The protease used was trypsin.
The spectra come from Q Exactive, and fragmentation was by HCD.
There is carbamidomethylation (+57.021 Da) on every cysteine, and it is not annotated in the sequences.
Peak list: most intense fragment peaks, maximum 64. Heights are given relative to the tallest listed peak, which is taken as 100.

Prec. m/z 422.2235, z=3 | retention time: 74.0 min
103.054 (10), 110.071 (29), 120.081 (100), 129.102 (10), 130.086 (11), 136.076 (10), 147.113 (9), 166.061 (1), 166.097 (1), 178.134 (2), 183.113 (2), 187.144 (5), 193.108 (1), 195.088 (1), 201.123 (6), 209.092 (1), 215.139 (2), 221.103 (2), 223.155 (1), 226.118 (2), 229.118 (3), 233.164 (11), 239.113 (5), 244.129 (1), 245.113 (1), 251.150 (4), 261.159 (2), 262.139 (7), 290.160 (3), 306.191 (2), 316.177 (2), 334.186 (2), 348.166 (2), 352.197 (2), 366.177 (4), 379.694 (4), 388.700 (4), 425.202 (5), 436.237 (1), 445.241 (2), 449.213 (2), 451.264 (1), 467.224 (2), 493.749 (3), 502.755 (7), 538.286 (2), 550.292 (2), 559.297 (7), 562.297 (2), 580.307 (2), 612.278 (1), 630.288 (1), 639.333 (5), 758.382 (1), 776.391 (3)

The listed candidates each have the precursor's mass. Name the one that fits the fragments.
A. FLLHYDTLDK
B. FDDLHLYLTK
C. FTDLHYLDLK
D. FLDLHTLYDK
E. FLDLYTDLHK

Final answer: D, FLDLHTLYDK.

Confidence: very strong
Peak labels:
110.071,Imm-H
120.081,Imm-F
129.102,y1-H2O
130.086,y1-NH3
136.076,Imm-Y
147.113,y1
187.144,internal TL-CO
201.123,internal LD-CO
215.139,internal TL
221.103,internal HT-H2O
223.155,internal LH-CO
229.118,internal LD
233.164,a2
239.113,internal HT
244.129,y2-H2O
245.113,y2-NH3
251.150,internal LH
261.159,b2
262.139,y2
334.186,internal LHT-H2O
352.197,internal LHT
366.177,internal DLH
379.694,y6-H2O²⁺
388.700,y6²⁺
425.202,y3
436.237,y7-H2O²⁺
445.241,y7²⁺
467.224,internal DLHT
493.749,y8-H2O²⁺
502.755,y8²⁺
538.286,y4
550.292,y9-H2O²⁺
559.297,y9²⁺
639.333,y5
758.382,y6-H2O
776.391,y6